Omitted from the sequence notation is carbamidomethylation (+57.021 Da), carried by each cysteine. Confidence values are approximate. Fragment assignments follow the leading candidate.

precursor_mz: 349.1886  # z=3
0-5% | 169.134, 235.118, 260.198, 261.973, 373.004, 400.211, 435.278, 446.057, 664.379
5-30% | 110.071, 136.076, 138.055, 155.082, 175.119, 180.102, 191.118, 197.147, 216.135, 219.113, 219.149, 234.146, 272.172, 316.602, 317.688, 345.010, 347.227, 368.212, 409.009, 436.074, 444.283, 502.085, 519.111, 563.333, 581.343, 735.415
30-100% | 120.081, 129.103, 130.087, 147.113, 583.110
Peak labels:
- 147.113: y1+ +K
- 260.198: y2+ +L
- 347.227: y3+ +S
- 444.283: y4+ +P
- 581.343: y5+ +H
- 400.211: y7++ +AM[Oxidation]
- 129.103: y1-H2O+
- 130.087: y1-NH3+
- 563.333: y5-H2O+
- 664.379: y6-CH4SO+
- 735.415: y7-CH4SO+
- 368.212: y7-CH4SO++
- 219.149: a2+
- 191.118: int(FA-CO)
- 219.113: int(FA)
- 235.118: int(HP)
- 110.071: imm. H
- 120.081: imm. F
Call: VFAM[Oxidation]HPSLK (confidence 99%)
Calculated mass: 1044.5426 Da; Precursor mass error: +1.3 ppm; Share of listed intensity explained: 60%; Bond coverage: 6 of 8; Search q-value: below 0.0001

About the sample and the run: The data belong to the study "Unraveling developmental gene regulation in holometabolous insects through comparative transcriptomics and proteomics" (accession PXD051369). In terms of species, the sample is from Bombyx mori. The sample: material: whole animal; time: pupa, day 3 post-pupation; stage: pupa. Proteins were proteolysed with trypsin. Measured on Orbitrap Exploris 480 (HCD).